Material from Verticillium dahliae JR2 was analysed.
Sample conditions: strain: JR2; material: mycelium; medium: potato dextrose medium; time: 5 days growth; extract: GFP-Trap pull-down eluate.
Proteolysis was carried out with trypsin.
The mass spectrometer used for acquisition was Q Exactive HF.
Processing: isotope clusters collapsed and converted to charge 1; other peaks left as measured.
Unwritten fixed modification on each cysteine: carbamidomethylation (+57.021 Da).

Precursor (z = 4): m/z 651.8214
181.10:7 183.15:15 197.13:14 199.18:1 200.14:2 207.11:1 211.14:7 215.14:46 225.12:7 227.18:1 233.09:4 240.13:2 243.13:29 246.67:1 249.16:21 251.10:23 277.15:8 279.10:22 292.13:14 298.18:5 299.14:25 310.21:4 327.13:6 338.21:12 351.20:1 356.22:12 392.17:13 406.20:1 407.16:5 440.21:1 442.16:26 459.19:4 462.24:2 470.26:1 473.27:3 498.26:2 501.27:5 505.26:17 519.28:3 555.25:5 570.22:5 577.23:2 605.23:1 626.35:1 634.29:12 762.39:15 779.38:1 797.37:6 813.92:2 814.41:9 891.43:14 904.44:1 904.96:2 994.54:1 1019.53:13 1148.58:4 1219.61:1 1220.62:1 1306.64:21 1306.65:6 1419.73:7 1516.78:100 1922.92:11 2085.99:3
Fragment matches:
  392.17 y3
  505.26 y4
  634.29 y5
  762.39 y6
  891.43 y7
  1019.53 y8
  1148.58 y9
  1219.61 y10
  1306.64 y11
  1419.73 y12
  1516.78 y13
  904.44 y15²⁺
  1922.92 y16
  2085.99 y17
  243.13 b2
  356.22 b3
  519.28 b4
  797.37 b6
  813.92 y14-H2O²⁺
  814.41 y14-NH3²⁺
  225.12 b2-H2O
  338.21 b3-H2O
  501.27 b4-H2O
  215.14 a2
  183.15 internal PL-CO
  199.18 internal LL-CO
  211.14 internal PL
  227.18 internal LL
  249.16 internal LY-CO
  251.10 internal YD-CO
  277.15 internal LY
  279.10 internal YD
  292.13 internal YQ
  298.18 internal PLS
  299.14 internal YY-CO
  327.13 internal YY
  407.16 internal DYQ
  442.16 internal YYD
  498.26 internal PLSAE
  555.25 internal LYYD
  570.22 internal YDYQ
  605.23 internal YYDY
  626.35 internal PLSAEK
Top hit: ELLYYDYQPLSAEKEKEIGCR
Chance of being right: 99%
Theoretical neutral mass: 2603.2578 Da | Precursor error: -0.5 ppm | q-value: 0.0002